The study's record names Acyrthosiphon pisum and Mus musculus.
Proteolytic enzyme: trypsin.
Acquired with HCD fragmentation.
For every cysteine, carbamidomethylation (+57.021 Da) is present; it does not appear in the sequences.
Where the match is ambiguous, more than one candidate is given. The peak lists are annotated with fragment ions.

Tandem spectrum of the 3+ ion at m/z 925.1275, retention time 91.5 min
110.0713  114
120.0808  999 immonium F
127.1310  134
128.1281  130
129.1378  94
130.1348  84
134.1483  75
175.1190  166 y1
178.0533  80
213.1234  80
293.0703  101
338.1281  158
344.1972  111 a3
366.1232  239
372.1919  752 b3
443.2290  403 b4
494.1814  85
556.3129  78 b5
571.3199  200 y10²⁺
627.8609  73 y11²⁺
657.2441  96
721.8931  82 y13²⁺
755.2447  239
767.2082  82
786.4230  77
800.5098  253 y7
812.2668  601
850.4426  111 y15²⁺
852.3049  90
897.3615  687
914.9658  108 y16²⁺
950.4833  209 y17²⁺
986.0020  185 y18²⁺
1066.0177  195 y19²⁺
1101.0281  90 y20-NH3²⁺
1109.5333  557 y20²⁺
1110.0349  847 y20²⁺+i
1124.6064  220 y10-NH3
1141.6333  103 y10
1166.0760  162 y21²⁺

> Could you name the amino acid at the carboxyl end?
That is arginine (R).

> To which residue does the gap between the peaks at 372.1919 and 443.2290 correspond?
Spacing 71.0371 -> alanine (A), residue mass 71.0371.

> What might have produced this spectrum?
[-17.0265]-QLFALSCAAEEQGMLPEDLSGVIRR [firm, 99%]